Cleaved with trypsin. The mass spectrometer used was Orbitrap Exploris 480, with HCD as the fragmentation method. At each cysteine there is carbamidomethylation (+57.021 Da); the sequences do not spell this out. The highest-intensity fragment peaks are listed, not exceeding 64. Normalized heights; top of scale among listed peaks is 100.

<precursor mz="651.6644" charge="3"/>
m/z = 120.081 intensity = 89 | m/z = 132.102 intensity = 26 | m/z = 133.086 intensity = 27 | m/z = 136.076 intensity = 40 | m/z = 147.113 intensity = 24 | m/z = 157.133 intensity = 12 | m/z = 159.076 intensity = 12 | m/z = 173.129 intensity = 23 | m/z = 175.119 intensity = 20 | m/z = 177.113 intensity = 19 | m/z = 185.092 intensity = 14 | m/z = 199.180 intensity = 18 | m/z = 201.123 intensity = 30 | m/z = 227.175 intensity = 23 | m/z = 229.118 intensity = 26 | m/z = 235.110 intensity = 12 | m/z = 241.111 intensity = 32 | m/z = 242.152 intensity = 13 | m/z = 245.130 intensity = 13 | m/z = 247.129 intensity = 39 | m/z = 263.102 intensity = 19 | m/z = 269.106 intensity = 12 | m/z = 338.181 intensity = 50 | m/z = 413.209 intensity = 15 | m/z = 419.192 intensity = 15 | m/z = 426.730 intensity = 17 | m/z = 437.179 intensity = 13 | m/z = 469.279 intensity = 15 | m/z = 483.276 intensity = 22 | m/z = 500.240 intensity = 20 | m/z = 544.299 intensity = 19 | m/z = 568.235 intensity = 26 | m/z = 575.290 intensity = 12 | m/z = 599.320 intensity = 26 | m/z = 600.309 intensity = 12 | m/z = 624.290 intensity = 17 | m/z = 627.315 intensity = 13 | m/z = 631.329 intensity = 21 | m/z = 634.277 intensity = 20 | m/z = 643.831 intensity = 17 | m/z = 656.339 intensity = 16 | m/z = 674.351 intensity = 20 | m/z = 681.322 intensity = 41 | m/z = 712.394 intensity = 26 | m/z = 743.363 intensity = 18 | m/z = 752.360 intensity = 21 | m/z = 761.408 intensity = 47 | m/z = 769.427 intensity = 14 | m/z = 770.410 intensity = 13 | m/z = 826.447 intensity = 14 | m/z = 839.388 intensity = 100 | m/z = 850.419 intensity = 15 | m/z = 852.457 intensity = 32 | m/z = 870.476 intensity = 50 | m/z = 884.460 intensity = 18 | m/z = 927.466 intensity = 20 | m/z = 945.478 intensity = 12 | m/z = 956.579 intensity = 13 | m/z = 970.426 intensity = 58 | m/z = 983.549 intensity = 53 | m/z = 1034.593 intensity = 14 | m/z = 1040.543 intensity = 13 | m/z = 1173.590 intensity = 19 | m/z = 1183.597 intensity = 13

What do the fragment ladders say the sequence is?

Precursor m/z 651.6644, charge 3+, neutral mass 1951.971 Da.

Start at 19.018 (water plus a proton) and follow the y series from the C-terminus:
y1 175.119: +156.101 = R
y2 338.181: +163.062 = Y
y4 568.235: +230.054 = tentatively D + D
y5 681.322: +113.087 = L/I
y6 752.360: +71.038 = A
y7 839.388: +87.028 = S
y8 970.426: +131.038 = M
Last y -> MH+ (whole peptide): 982.55 = an unresolved gap

The b series is read from the N-terminus and starts from a proton (1.007):
b? 599.320: +598.313 = an unresolved gap
b? 712.394: +113.074 = L/I
b? 769.427: +57.033 = G
b? 870.476: +101.049 = T
b? 983.549: +113.073 = L/I

That gives [gap 598.313]LGTLMSAL[gap 230.054]YR; these steps do not settle the rest. Mass does not tell L from I, so L stands for either.

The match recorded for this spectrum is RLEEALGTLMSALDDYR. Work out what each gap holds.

Gap 598.313 -> RLEEA (598.307)
Gap 230.054 -> DD (230.054)
The whole peptide comes to 1951.967 Da, against 1951.971 measured.

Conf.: high
Matched peaks: immonium Y = 136.076, y1 = 175.119, ALG internal = 242.152, y2 = 338.181, b8-H2O²⁺ = 426.730, b9-H2O²⁺ = 483.276, y4 = 568.235, b5 = 599.320, y5 = 681.322, b6 = 712.394, y6 = 752.360, b7 = 769.427, y7 = 839.388, b8-H2O = 852.457, b8 = 870.476, y8 = 970.426, b9 = 983.549, b11-H2O = 1183.597